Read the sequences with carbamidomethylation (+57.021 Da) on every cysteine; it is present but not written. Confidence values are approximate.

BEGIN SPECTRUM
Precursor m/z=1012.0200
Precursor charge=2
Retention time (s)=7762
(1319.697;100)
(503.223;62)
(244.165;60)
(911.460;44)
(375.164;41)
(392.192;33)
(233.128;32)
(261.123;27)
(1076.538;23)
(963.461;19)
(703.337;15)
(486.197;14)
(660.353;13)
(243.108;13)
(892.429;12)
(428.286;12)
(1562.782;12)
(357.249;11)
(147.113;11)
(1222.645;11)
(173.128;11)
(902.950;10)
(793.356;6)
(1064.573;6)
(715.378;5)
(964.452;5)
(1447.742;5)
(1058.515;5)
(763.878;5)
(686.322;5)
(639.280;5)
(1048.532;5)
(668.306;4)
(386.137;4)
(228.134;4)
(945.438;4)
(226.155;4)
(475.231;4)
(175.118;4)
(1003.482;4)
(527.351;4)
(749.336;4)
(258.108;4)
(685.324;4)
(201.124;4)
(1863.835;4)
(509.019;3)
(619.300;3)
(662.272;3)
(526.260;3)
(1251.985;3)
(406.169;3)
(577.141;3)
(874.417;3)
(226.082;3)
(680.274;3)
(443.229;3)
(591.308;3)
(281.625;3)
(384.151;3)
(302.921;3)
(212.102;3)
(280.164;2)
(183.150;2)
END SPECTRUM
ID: SLPYNQPGTCYTLVALPK at M+1 (0.90)
Modified residues: only the fixed ones; Cleavages seen: 9 of 17; From protein: Coatomer subunit gamma-1 (COPG1, Q9Y678); Protein's organism: Homo sapiens
Ions assigned: 1319.697 y12, 503.223 int(PYNQ), 244.165 y2, 911.460 y16^2, 375.164 int(PYN), 233.128 int(PY-28), 261.123 int(PY), 703.337 b6, 660.353 y12^2, 243.108 int(NQ), 428.286 y4, 357.249 y3, 147.113 y1, 1222.645 y11, 173.128 a2, 902.950 y16-17^2, 1064.573 y9, 715.378 y13-18^2, 686.322 b6-18 isotope, 226.155 y2-18, 527.351 y5, 685.324 b6-18, 201.124 b2, 406.169 int(YNQ), 443.229 b4-18, 280.164 b3-18

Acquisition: The sample was prepared from Homo sapiens. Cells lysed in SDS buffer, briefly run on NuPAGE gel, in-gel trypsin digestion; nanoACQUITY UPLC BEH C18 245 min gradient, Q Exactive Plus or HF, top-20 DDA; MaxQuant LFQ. Sample details: material: cultured cells; medium: RPMI 1640 with 10% fetal calf serum. Digestion protease: trypsin. Precursors were fragmented using HCD.